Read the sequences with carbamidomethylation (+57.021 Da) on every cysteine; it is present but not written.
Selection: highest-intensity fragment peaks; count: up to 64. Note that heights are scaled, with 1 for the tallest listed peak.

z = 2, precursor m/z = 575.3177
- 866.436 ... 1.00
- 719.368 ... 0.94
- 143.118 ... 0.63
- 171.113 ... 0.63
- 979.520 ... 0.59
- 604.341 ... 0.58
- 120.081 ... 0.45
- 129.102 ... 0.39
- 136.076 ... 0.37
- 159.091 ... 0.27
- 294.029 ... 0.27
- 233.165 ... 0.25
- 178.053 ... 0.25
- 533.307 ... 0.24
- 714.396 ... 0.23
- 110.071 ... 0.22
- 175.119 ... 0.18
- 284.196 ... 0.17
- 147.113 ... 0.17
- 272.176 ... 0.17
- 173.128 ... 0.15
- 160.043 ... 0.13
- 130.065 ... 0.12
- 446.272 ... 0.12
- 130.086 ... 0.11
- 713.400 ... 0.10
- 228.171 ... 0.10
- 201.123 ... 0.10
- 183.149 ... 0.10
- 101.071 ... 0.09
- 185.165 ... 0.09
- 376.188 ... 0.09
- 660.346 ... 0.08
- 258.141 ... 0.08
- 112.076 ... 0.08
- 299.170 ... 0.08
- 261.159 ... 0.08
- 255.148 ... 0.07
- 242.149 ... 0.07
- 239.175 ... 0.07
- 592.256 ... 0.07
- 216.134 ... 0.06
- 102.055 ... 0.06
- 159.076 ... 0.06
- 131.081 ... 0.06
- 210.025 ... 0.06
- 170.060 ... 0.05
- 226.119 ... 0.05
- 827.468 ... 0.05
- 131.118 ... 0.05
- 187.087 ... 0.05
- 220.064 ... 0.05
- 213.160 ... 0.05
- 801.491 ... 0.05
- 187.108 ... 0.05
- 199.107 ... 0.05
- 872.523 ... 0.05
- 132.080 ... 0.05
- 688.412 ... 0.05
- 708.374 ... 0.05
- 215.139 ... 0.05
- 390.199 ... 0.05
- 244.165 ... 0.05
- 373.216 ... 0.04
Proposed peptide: AVLFDASGLTR (99%)
PTMs: none
Molecular formula: C51H84N14O16
Theoretical neutral mass: 1148.6190 Da
Error: +1.6 ppm
Cleavages seen: 7 of 10
Labelled peaks: y8 at 866.436, y7 at 719.368, a2 at 143.118, b2 at 171.113, y9 at 979.520, y6 at 604.341, F immonium at 120.081, int(LF-CO) at 233.165, y5 at 533.307, y1 at 175.119, b3 at 284.196, y4 at 446.272, int(VL-CO) at 185.165, int(LFD) at 376.188, int(LF) at 261.159, int(AS) at 159.076, int(AS-CO) at 131.081, int(VL) at 213.160, int(LT) at 215.139

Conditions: Enzyme: trypsin. Fragment peaks have been charge-reduced to 1+ wherever their charge could be determined.